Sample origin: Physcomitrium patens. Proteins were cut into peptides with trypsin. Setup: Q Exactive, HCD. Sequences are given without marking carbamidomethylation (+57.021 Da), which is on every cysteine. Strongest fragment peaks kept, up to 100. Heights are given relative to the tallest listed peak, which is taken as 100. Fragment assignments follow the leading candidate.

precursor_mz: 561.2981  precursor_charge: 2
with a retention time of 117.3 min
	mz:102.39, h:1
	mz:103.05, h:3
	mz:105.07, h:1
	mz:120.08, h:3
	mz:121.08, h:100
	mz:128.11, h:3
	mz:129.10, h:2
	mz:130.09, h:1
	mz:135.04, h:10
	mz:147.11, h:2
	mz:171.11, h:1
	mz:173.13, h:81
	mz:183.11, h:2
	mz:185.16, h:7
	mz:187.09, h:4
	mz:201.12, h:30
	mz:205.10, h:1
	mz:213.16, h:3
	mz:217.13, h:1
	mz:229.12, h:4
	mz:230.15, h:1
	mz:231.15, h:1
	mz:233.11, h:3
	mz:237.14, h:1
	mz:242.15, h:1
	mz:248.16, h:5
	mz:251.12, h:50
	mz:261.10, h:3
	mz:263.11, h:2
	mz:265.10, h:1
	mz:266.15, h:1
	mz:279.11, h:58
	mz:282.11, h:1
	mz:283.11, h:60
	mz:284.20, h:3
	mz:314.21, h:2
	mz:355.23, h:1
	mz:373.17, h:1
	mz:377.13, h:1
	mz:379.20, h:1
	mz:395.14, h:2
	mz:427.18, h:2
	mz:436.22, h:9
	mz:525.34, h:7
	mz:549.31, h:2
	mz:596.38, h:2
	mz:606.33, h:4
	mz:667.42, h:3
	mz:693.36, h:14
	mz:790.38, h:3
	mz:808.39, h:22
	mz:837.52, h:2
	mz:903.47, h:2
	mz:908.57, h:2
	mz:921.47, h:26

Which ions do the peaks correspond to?
y1 147.11, y2 248.16, y3 379.20, y4 436.22, y5 549.31, y6 606.33, y7 693.36, y8 808.39, y9 921.47, b2 201.12, b3 314.21, y1-H2O 129.10, y1-NH3 130.09, y2-H2O 230.15, y5-H2O^2 266.15, y8-H2O 790.38, y9-H2O 903.47, b2-H2O 183.11, a2 173.13, internal-IDSG 373.17

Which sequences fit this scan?
SIIDSGIGMTK, probability 0.99

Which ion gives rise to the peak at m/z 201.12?
The identity of the m/z 201.12 peak is b2: the first 2 residues (SI), charge 1+.

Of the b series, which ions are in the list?
b2 and b3.